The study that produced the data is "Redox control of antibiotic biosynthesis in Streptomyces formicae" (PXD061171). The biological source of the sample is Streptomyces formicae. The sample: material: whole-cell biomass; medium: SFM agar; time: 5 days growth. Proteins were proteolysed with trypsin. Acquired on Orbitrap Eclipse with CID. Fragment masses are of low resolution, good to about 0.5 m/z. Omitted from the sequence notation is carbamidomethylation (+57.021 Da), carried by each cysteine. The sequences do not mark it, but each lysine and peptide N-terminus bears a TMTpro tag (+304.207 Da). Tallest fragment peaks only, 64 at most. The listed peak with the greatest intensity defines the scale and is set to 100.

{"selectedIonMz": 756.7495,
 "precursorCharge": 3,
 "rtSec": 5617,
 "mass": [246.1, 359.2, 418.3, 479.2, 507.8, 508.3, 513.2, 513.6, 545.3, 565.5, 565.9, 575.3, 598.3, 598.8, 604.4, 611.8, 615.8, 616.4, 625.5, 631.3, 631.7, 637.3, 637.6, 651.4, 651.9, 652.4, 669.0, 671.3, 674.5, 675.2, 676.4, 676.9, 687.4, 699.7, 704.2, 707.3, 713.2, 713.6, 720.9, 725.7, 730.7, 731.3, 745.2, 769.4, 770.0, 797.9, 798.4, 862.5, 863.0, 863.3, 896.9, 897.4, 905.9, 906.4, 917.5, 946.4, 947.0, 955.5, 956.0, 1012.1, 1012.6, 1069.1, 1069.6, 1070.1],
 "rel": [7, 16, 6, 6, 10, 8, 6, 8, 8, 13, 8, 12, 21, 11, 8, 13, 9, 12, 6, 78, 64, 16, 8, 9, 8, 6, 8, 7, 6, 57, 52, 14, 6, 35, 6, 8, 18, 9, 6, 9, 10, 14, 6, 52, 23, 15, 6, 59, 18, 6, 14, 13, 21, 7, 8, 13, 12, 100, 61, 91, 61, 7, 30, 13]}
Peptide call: ALEGDKEWGESVLNL
Confidence in the match: secure
Mods: only the fixed ones | Molecular formula: C89[13C]14H164N20[15N]4O32 | Precursor mass error: -1.2 ppm | Matched intensity: 38% | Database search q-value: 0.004 | Source protein: Elongation factor Tu (tuf, A0A291QDM5) | Location: 180-194 | Observed mass: 2267.227 Da | Cleavage: one end was not made by the enzyme
Fragment assignments:
y2: 246.1
y3: 359.2
y5: 545.3
b6^2+: 611.8
y6: 674.5
b4: 675.2
y7: 731.3
b8^2+: 769.4
b9^2+ or y11^2+: 797.9
b10^2+: 862.5
b11-H2O^2+: 896.9
b11^2+: 905.9
y8: 917.5
b12^2+: 955.5
b13^2+: 1012.1
b14^2+: 1069.1